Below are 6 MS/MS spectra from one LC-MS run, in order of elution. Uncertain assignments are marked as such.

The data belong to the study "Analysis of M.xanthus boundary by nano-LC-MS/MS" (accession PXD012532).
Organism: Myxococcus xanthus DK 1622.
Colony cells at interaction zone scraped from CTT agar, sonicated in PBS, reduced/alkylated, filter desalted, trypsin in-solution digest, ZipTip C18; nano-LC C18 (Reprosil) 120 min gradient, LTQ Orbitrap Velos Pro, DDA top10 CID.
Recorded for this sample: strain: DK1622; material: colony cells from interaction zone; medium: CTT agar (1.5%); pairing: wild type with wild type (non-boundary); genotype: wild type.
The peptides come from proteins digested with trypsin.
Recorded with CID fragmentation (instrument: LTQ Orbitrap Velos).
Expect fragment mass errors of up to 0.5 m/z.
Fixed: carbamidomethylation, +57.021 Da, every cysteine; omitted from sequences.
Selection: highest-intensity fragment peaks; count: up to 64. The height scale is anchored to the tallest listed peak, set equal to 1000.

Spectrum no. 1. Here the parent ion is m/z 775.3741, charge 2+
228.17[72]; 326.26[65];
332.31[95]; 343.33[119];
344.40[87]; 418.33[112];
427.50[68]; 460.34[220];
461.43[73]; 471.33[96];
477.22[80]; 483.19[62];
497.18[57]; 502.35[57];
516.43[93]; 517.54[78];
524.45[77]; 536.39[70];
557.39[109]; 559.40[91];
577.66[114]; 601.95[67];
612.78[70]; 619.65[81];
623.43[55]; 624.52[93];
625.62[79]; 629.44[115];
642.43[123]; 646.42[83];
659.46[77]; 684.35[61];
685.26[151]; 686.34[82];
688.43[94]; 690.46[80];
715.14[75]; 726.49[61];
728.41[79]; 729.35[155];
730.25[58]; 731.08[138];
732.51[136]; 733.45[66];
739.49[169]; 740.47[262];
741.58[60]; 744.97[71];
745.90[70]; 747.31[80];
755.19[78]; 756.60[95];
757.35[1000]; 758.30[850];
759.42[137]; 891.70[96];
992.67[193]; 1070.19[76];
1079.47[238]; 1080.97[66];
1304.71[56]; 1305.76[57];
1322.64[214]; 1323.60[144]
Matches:
#1 VQDQSTSNASSIGQK, probability 0.99
Fragment ions:
228.17[72] <b2>; 326.26[65] <b3-NH3>;
332.31[95] <y3>; 343.33[119] <b3>;
344.40[87] <unknown>; 418.33[112] <unknown>;
427.50[68] <y4-H2O>; 460.34[220] <unknown>;
461.43[73] <unknown>; 471.33[96] <b4>;
477.22[80] <unknown>; 483.19[62] <unknown>;
497.18[57] <unknown>; 502.35[57] <unknown>;
516.43[93] <unknown>; 517.54[78] <unknown>;
524.45[77] <unknown>; 536.39[70] <unknown>;
557.39[109] <unknown>; 559.40[91] <unknown>;
577.66[114] <unknown>; 601.95[67] <unknown>;
612.78[70] <unknown>; 619.65[81] <y6>;
623.43[55] <unknown>; 624.52[93] <unknown>;
625.62[79] <unknown>; 629.44[115] <unknown>;
642.43[123] <b6-NH3>; 646.42[83] <unknown>;
659.46[77] <b6>; 684.35[61] <unknown>;
685.26[151] <unknown>; 686.34[82] <unknown>;
688.43[94] <unknown>; 690.46[80] <y7>;
715.14[75] <unknown>; 726.49[61] <unknown>;
728.41[79] <b7-H2O>; 729.35[155] <b7-NH3>;
730.25[58] <b7-NH3 M+1>; 731.08[138] <unknown>;
732.51[136] <unknown>; 733.45[66] <unknown>;
739.49[169] <unknown>; 740.47[262] <unknown>;
741.58[60] <unknown>; 744.97[71] <unknown>;
745.90[70] <unknown>; 747.31[80] <unknown>;
755.19[78] <unknown>; 756.60[95] <unknown>;
757.35[1000] <unknown>; 758.30[850] <unknown>;
759.42[137] <unknown>; 891.70[96] <y9>;
992.67[193] <y10>; 1070.19[76] <unknown>;
1079.47[238] <y11>; 1080.97[66] <unknown>;
1304.71[56] <y13-H2O>; 1305.76[57] <y13-NH3>;
1322.64[214] <y13>; 1323.60[144] <y13 M+1>

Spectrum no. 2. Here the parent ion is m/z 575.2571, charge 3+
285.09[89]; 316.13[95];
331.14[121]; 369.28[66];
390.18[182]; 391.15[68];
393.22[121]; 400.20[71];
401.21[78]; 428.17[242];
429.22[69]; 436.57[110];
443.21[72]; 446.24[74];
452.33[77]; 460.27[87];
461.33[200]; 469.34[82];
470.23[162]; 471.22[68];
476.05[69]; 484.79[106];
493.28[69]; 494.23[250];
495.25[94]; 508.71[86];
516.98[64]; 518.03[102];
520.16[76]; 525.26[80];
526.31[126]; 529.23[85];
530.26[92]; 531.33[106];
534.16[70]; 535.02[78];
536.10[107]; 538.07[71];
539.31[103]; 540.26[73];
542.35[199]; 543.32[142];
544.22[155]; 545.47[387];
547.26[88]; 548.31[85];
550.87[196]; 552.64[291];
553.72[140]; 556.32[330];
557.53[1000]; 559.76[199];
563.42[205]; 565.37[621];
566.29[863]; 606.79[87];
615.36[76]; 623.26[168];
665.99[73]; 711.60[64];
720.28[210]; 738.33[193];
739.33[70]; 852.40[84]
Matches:
#1 FHKEEEANDETFAR with an M+1 precursor, probability 0.50
#2 FHKEEEAN[Deamidated]DETFAR, probability 0.10
The 1 Da shift has two readings: isotope or deamidation.
Fragment ions (first sequence):
285.09[89] <b2>; 316.13[95] <unknown>;
331.14[121] <unknown>; 369.28[66] <unknown>;
390.18[182] <unknown>; 391.15[68] <unknown>;
393.22[121] <y3>; 400.20[71] <unknown>;
401.21[78] <unknown>; 428.17[242] <unknown>;
429.22[69] <unknown>; 436.57[110] <unknown>;
443.21[72] <unknown>; 446.24[74] <unknown>;
452.33[77] <unknown>; 460.27[87] <unknown>;
461.33[200] <unknown>; 469.34[82] <unknown>;
470.23[162] <unknown>; 471.22[68] <unknown>;
476.05[69] <unknown>; 484.79[106] <unknown>;
493.28[69] <unknown>; 494.23[250] <y4>;
495.25[94] <y4 M+1>; 508.71[86] <unknown>;
516.98[64] <unknown>; 518.03[102] <unknown>;
520.16[76] <unknown>; 525.26[80] <b4-NH3>;
526.31[126] <unknown>; 529.23[85] <unknown>;
530.26[92] <unknown>; 531.33[106] <unknown>;
534.16[70] <unknown>; 535.02[78] <unknown>;
536.10[107] <unknown>; 538.07[71] <unknown>;
539.31[103] <unknown>; 540.26[73] <unknown>;
542.35[199] <unknown>; 543.32[142] <unknown>;
544.22[155] <unknown>; 545.47[387] <unknown>;
547.26[88] <unknown>; 548.31[85] <unknown>;
550.87[196] <b9(2+)>; 552.64[291] <unknown>;
553.72[140] <unknown>; 556.32[330] <unknown>;
557.53[1000] <unknown>; 559.76[199] <unknown>;
563.42[205] <unknown>; 565.37[621] <unknown>;
566.29[863] <unknown>; 606.79[87] <unknown>;
615.36[76] <b10(2+)>; 623.26[168] <y5>;
665.99[73] <b11(2+)>; 711.60[64] <unknown>;
720.28[210] <y6-H2O or y12(2+)>; 738.33[193] <y6>;
739.33[70] <unknown>; 852.40[84] <y7>

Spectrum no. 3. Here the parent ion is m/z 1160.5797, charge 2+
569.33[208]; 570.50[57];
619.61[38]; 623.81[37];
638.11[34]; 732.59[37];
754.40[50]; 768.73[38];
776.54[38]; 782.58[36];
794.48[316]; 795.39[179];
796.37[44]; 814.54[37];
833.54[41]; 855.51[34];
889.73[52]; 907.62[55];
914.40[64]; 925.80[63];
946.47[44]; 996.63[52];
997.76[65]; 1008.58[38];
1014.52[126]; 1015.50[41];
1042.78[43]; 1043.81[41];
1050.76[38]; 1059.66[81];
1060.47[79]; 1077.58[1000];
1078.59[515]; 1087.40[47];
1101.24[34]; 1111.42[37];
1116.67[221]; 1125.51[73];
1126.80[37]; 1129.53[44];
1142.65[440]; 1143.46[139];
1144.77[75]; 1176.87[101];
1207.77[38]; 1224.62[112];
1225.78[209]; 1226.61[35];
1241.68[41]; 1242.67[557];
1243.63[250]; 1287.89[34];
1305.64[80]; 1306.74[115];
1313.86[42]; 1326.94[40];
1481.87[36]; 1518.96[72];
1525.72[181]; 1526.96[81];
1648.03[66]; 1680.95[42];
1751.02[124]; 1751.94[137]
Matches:
#1 LSPMSGVENVEVPGEPGAPPVEK with an M+1 precursor, probability 0.90
Fragment ions:
569.33[208] <y5>; 570.50[57] <y5 M+1>;
619.61[38] <unknown>; 623.81[37] <unknown>;
638.11[34] <unknown>; 732.59[37] <unknown>;
754.40[50] <unknown>; 768.73[38] <unknown>;
776.54[38] <y8-H2O>; 782.58[36] <unknown>;
794.48[316] <y8>; 795.39[179] <y8 M+1>;
796.37[44] <unknown>; 814.54[37] <unknown>;
833.54[41] <unknown>; 855.51[34] <unknown>;
889.73[52] <unknown>; 907.62[55] <unknown>;
914.40[64] <unknown>; 925.80[63] <unknown>;
946.47[44] <unknown>; 996.63[52] <b10-H2O>;
997.76[65] <unknown>; 1008.58[38] <unknown>;
1014.52[126] <b10>; 1015.50[41] <b10 M+1>;
1042.78[43] <unknown>; 1043.81[41] <unknown>;
1050.76[38] <unknown>; 1059.66[81] <y11-H2O>;
1060.47[79] <unknown>; 1077.58[1000] <y11>;
1078.59[515] <y11 M+1>; 1087.40[47] <unknown>;
1101.24[34] <unknown>; 1111.42[37] <unknown>;
1116.67[221] <unknown>; 1125.51[73] <b11-H2O>;
1126.80[37] <unknown>; 1129.53[44] <unknown>;
1142.65[440] <unknown>; 1143.46[139] <unknown>;
1144.77[75] <unknown>; 1176.87[101] <unknown>;
1207.77[38] <unknown>; 1224.62[112] <b12-H2O>;
1225.78[209] <unknown>; 1226.61[35] <unknown>;
1241.68[41] <unknown>; 1242.67[557] <b12>;
1243.63[250] <b12 M+1>; 1287.89[34] <unknown>;
1305.64[80] <y13>; 1306.74[115] <unknown>;
1313.86[42] <unknown>; 1326.94[40] <unknown>;
1481.87[36] <unknown>; 1518.96[72] <y15>;
1525.72[181] <b15>; 1526.96[81] <unknown>;
1648.03[66] <unknown>; 1680.95[42] <unknown>;
1751.02[124] <b18>; 1751.94[137] <b18 M+1>

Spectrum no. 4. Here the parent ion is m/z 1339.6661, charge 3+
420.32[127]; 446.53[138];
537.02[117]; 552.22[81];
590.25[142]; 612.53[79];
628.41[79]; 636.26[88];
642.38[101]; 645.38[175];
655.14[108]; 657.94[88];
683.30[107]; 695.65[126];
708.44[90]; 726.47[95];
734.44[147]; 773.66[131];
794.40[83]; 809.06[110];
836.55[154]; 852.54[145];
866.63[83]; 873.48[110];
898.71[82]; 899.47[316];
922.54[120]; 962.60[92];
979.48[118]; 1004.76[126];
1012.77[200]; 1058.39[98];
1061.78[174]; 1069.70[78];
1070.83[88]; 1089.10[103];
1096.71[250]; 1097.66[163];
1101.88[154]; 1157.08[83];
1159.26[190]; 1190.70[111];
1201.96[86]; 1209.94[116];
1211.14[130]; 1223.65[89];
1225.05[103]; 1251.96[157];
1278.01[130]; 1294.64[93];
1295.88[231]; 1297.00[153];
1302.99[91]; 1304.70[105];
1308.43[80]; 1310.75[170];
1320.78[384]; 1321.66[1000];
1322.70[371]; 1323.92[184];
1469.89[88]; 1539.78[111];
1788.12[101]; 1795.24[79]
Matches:
#1 VPMVTPTSTAPEVTQKGDYIFRVCFIDPFQGLAMAK with an M+2 precursor, probability 0.40
#2 VPMVTPTSTAPEVTQKGDYIFRVCFIDPFQ[Deamidated]GLAMAK with an M+1 precursor, probability 0.30
The 1 Da shift has two readings: isotope or deamidation.
Fragment ions (first sequence):
420.32[127] <y4>; 446.53[138] <unknown>;
537.02[117] <unknown>; 552.22[81] <unknown>;
590.25[142] <y6>; 612.53[79] <unknown>;
628.41[79] <unknown>; 636.26[88] <unknown>;
642.38[101] <unknown>; 645.38[175] <unknown>;
655.14[108] <unknown>; 657.94[88] <unknown>;
683.30[107] <unknown>; 695.65[126] <unknown>;
708.44[90] <b7-H2O>; 726.47[95] <b7>;
734.44[147] <unknown>; 773.66[131] <unknown>;
794.40[83] <unknown>; 809.06[110] <unknown>;
836.55[154] <unknown>; 852.54[145] <unknown>;
866.63[83] <unknown>; 873.48[110] <unknown>;
898.71[82] <unknown>; 899.47[316] <unknown>;
922.54[120] <unknown>; 962.60[92] <y9>;
979.48[118] <unknown>; 1004.76[126] <unknown>;
1012.77[200] <unknown>; 1058.39[98] <b20(2+)>;
1061.78[174] <unknown>; 1069.70[78] <unknown>;
1070.83[88] <unknown>; 1089.10[103] <unknown>;
1096.71[250] <unknown>; 1097.66[163] <unknown>;
1101.88[154] <unknown>; 1157.08[83] <unknown>;
1159.26[190] <unknown>; 1190.70[111] <y11>;
1201.96[86] <unknown>; 1209.94[116] <unknown>;
1211.14[130] <unknown>; 1223.65[89] <unknown>;
1225.05[103] <unknown>; 1251.96[157] <unknown>;
1278.01[130] <unknown>; 1294.64[93] <unknown>;
1295.88[231] <unknown>; 1297.00[153] <unknown>;
1302.99[91] <y22(2+)>; 1304.70[105] <unknown>;
1308.43[80] <unknown>; 1310.75[170] <b13>;
1320.78[384] <y12-NH3>; 1321.66[1000] <unknown>;
1322.70[371] <unknown>; 1323.92[184] <unknown>;
1469.89[88] <b26(2+)>; 1539.78[111] <b15>;
1788.12[101] <unknown>; 1795.24[79] <y32(2+)>

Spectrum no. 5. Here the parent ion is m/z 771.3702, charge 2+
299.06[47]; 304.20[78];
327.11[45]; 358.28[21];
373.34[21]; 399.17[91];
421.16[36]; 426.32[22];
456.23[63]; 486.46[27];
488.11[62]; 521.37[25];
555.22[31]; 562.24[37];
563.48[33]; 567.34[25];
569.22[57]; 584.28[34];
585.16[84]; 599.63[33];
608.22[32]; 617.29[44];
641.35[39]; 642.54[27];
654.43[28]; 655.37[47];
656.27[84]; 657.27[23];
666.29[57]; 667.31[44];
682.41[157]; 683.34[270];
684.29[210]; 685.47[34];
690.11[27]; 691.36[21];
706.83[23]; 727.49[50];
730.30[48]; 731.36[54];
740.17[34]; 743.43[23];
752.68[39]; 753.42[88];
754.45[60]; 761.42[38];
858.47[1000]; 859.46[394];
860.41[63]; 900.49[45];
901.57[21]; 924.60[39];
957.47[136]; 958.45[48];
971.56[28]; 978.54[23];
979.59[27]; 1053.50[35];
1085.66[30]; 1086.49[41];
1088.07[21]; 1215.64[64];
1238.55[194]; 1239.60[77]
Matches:
#1 YYEQ[Deamidated]VPLNLMDR, probability 0.98
Fragment ions:
299.06[47] <a2>; 304.20[78] <unknown>;
327.11[45] <b2>; 358.28[21] <unknown>;
373.34[21] <unknown>; 399.17[91] <unknown>;
421.16[36] <y3>; 426.32[22] <unknown>;
456.23[63] <b3>; 486.46[27] <unknown>;
488.11[62] <unknown>; 521.37[25] <unknown>;
555.22[31] <unknown>; 562.24[37] <unknown>;
563.48[33] <unknown>; 567.34[25] <b4-H2O>;
569.22[57] <unknown>; 584.28[34] <unknown>;
585.16[84] <b4>; 599.63[33] <unknown>;
608.22[32] <unknown>; 617.29[44] <unknown>;
641.35[39] <unknown>; 642.54[27] <unknown>;
654.43[28] <unknown>; 655.37[47] <unknown>;
656.27[84] <a5>; 657.27[23] <unknown>;
666.29[57] <b5-H2O>; 667.31[44] <unknown>;
682.41[157] <unknown>; 683.34[270] <unknown>;
684.29[210] <b5>; 685.47[34] <b5 M+1>;
690.11[27] <unknown>; 691.36[21] <unknown>;
706.83[23] <unknown>; 727.49[50] <unknown>;
730.30[48] <unknown>; 731.36[54] <unknown>;
740.17[34] <unknown>; 743.43[23] <y6-H2O>;
752.68[39] <unknown>; 753.42[88] <a6>;
754.45[60] <unknown>; 761.42[38] <y6>;
858.47[1000] <y7>; 859.46[394] <y7 M+1>;
860.41[63] <unknown>; 900.49[45] <unknown>;
901.57[21] <unknown>; 924.60[39] <unknown>;
957.47[136] <y8>; 958.45[48] <y8 M+1>;
971.56[28] <unknown>; 978.54[23] <unknown>;
979.59[27] <unknown>; 1053.50[35] <unknown>;
1085.66[30] <unknown>; 1086.49[41] <y9>;
1088.07[21] <unknown>; 1215.64[64] <y10>;
1238.55[194] <unknown>; 1239.60[77] <unknown>

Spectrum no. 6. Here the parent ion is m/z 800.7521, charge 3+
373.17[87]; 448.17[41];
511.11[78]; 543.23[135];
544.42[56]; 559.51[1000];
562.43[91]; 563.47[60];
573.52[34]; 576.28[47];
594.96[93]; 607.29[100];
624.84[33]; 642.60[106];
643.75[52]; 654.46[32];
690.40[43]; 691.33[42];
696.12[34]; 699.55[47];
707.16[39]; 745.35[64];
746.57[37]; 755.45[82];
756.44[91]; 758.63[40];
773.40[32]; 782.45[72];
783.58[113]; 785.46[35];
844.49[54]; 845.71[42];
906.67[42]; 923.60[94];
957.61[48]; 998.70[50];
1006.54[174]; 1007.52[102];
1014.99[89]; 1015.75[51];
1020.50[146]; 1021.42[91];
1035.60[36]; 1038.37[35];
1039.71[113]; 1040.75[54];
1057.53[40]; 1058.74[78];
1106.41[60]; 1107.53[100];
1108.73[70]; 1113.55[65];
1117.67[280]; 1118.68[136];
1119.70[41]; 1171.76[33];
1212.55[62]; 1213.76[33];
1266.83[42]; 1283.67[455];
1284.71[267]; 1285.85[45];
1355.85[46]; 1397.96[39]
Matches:
#1 LLALDNPNFDVAPPPEPQVPEK, probability 0.90
Fragment ions:
373.17[87] <y3>; 448.17[41] <unknown>;
511.11[78] <unknown>; 543.23[135] <unknown>;
544.42[56] <unknown>; 559.51[1000] <y10(2+)>;
562.43[91] <unknown>; 563.47[60] <unknown>;
573.52[34] <unknown>; 576.28[47] <unknown>;
594.96[93] <y11(2+)>; 607.29[100] <b11(2+)>;
624.84[33] <unknown>; 642.60[106] <b12(2+)>;
643.75[52] <unknown>; 654.46[32] <unknown>;
690.40[43] <unknown>; 691.33[42] <unknown>;
696.12[34] <unknown>; 699.55[47] <unknown>;
707.16[39] <unknown>; 745.35[64] <unknown>;
746.57[37] <unknown>; 755.45[82] <unknown>;
756.44[91] <unknown>; 758.63[40] <unknown>;
773.40[32] <unknown>; 782.45[72] <unknown>;
783.58[113] <unknown>; 785.46[35] <unknown>;
844.49[54] <unknown>; 845.71[42] <unknown>;
906.67[42] <unknown>; 923.60[94] <y8>;
957.61[48] <unknown>; 998.70[50] <unknown>;
1006.54[174] <unknown>; 1007.52[102] <unknown>;
1014.99[89] <b19(2+)>; 1015.75[51] <unknown>;
1020.50[146] <y9>; 1021.42[91] <y9 M+1>;
1035.60[36] <unknown>; 1038.37[35] <unknown>;
1039.71[113] <unknown>; 1040.75[54] <unknown>;
1057.53[40] <unknown>; 1058.74[78] <unknown>;
1106.41[60] <unknown>; 1107.53[100] <unknown>;
1108.73[70] <unknown>; 1113.55[65] <b10>;
1117.67[280] <y10>; 1118.68[136] <y10 M+1>;
1119.70[41] <unknown>; 1171.76[33] <unknown>;
1212.55[62] <b11>; 1213.76[33] <unknown>;
1266.83[42] <unknown>; 1283.67[455] <b12>;
1284.71[267] <b12 M+1>; 1285.85[45] <unknown>;
1355.85[46] <unknown>; 1397.96[39] <unknown>